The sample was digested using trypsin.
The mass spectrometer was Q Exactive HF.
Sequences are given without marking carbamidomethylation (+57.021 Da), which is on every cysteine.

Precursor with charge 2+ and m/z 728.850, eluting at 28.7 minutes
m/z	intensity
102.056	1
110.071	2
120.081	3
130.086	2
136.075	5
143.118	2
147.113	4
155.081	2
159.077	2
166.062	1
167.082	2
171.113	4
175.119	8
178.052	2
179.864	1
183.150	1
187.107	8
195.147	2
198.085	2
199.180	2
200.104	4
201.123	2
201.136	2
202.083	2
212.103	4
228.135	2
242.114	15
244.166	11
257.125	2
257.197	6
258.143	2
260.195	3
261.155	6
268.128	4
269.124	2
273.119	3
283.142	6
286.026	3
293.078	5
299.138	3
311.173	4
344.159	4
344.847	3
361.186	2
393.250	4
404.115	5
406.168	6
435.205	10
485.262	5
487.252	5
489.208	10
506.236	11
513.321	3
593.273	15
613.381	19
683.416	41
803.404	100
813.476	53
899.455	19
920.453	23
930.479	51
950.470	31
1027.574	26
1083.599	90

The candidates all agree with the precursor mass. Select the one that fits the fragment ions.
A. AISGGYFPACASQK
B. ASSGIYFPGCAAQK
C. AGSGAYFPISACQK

C fits best.

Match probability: 99%
Fragment assignments: 803.404 is y7, 950.470 is y8, 593.273 is y5, 506.236 is y4, 435.205 is y3, 489.208 is b6-H2O, 136.075 is imm(Y), 147.113 is y1, 344.159 is b5, 273.119 is b4, 120.081 is imm(F), 258.143 is y2-NH3, 202.083 is internal-GSG, 130.086 is y1-NH3, 198.085 is b3-H2O